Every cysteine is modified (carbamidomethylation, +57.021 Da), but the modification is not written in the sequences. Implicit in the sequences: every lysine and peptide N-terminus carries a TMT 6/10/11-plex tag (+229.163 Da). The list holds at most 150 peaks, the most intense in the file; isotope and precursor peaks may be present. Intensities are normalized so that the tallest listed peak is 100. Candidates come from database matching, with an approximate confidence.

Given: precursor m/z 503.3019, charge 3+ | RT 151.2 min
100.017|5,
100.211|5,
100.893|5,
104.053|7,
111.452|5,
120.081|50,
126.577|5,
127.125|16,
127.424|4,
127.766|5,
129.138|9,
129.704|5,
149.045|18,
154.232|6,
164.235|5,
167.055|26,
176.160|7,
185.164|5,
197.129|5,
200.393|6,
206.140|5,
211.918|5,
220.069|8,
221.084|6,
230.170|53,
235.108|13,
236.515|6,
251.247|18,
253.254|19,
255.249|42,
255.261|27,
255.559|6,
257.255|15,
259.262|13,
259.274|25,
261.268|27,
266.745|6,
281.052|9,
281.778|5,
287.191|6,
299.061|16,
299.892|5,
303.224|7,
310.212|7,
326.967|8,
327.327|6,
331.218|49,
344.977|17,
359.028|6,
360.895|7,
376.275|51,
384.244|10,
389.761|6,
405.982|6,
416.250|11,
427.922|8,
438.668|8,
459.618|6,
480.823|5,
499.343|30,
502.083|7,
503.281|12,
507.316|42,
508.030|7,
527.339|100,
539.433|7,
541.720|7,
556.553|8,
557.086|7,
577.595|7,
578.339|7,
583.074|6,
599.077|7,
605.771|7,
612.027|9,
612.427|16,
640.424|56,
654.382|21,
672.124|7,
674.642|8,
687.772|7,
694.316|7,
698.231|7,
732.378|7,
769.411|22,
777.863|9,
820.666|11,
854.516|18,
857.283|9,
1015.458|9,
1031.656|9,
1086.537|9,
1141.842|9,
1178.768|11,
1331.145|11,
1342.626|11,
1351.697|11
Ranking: {"TPVLVDFMK": "confident, 99%"}
Molecular formula: C65[13C]8H120N12[15N]2O17S; Calculated monoisotopic mass: 1506.8886 Da; Intensity explained: 42%; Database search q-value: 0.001; Organism: Mytilus galloprovincialis; Observed mass: 1506.884 Da
Fragment ions:
104.05 → imm M
120.08 → imm F
127.13 → reporter
129.14 → reporter
230.17 → whole tag
303.22 → a1+
310.21 → internal PVL
331.22 → b1+
376.28 → y1+
499.34 → a3+
507.32 → y2+
527.34 → b3+
612.43 → a4+
640.42 → b4+
654.38 → y3+
769.41 → y4+
854.52 → b6+

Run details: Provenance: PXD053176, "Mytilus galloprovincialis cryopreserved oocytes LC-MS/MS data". This sample is of Mytilus galloprovincialis origin. The sample: material: oocytes; multiplexed conditions: seawater control, DMSO 1.5 M, ethylene glycol 1.5 M, each cryoprotectant with flash freezing or monitored slow freezing; fraction: 7. Peptides were generated by digestion with trypsin. Spectra from LTQ Orbitrap Elite.